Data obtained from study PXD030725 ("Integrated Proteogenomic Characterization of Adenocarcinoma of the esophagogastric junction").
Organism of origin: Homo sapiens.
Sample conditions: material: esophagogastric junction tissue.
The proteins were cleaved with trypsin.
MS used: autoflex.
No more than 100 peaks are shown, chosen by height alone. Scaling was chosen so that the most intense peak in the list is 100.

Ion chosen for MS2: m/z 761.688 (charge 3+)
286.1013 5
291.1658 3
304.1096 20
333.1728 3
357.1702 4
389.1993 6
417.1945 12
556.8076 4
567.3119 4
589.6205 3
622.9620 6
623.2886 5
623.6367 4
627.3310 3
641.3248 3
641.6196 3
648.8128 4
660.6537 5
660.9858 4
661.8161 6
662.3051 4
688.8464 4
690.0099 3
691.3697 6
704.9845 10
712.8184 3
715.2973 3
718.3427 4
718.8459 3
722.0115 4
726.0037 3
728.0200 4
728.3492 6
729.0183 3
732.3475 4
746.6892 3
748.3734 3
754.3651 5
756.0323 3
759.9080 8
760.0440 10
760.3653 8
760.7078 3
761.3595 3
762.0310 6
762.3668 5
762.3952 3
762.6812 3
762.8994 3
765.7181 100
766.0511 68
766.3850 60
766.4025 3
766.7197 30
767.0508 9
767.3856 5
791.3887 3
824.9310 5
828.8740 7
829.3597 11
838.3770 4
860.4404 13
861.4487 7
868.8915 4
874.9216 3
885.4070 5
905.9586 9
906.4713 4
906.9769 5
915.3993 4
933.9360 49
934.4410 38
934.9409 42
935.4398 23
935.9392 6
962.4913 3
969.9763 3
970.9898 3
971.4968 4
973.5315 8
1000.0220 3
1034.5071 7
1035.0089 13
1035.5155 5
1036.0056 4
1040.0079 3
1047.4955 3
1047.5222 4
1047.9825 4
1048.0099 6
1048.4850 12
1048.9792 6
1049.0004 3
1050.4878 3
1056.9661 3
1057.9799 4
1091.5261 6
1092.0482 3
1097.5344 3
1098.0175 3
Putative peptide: STDLPLNIEC(cam)FMNDKDVSGK (confidence 90%)
Modified residues: carbamidomethylation on C10; Chemical formula: C96H155N25O35S2; Theoretical neutral mass: 2282.0559 Da; Intensity explained: 27%; Backbone bonds with an ion: 8 of 19; Source protein: Heat shock protein 105 kDa (HSPH1, Q92598); Observed mass: 2282.042 Da; Peptide ends: one end was not made by the enzyme; Order not shown by the fragments: S1-T2, N7-I8, E9-N13, D14-V17, S18-K20
Fragment ions: b3-H2O 286.1013 | y3 291.1658 | b3 304.1096 | a4 389.1993 | b4 417.1945 | int(PLNIE) 567.3119 | b6 627.3310 | y17+++ 660.6537 | y17+++ isotope 660.9858 | y12++ 715.2973 | y7 748.3734 | y14++ 828.8740 | y15++ 885.4070 | y16++ 933.9360 | y16++ isotope 934.4410 | y16++ 2nd isotope 934.9409 | y16++ 3rd isotope 935.4398 | y18++ 1047.9825